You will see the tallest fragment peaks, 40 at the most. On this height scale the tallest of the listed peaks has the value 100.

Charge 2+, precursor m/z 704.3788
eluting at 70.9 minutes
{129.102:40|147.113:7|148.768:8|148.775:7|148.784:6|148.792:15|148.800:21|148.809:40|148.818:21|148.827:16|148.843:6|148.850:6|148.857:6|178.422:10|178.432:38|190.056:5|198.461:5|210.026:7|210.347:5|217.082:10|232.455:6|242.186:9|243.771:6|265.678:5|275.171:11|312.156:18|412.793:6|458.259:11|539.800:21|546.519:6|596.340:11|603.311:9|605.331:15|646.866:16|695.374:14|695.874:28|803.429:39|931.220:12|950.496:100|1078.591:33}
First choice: DTLKFVTQAEGAK (99%)
Mods: none
Monoisotopic mass: 1406.7405 Da
Intensity explained: 56%
Cleavages seen: 8 of 12
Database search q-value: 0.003
Observed mass: 1406.743 Da
Peak annotations: y(9) 950.496; y(1)-18 129.102; y(8) 803.429; y(10) 1078.591; y(10)^2 539.800; b(3)-18 312.156; y(12)^2 646.866; b(5) 605.331; prec-18^2 695.374; y(3) 275.171; y(11)^2 596.340; b(4) 458.259; b(2) 217.082; int(LK) 242.186; y(6) 603.311; y(1) 147.113

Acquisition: The origin of the sample is Homo sapiens. Sample details: material: synovial fluid, immunoprecipitated; clinical group: rheumatoid arthritis. Digestion enzyme: trypsin. Acquisition: HCD on Orbitrap Fusion Lumos.